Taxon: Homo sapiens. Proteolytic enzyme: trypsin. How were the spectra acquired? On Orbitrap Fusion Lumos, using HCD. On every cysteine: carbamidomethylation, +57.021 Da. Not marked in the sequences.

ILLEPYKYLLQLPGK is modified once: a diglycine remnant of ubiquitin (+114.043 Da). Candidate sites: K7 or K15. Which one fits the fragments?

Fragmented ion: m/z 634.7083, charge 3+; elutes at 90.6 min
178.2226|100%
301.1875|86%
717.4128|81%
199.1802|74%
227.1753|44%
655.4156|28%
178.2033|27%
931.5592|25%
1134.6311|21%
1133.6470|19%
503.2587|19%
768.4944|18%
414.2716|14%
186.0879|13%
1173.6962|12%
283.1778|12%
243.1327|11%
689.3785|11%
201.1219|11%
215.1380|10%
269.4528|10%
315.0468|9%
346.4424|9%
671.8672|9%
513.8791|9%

Checked against y3 at 301.1875, y6 at 655.4156 and y8 at 931.5592: K7 fits, no fit for K15. The modified site is K7, giving ILLEPYK(+114.04)YLLQLPGK.

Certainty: 99%
Matched peaks: a2 199.18, internal LE-CO 215.14, b2 227.18, internal LE 243.13, y3-H2O 283.18, y3 301.19, y4 414.27, internal PYK(+114.04) 503.26, y6 655.42, y11 2+ 717.41, y7 768.49, y8 931.56, b8 1134.63, y9 1173.70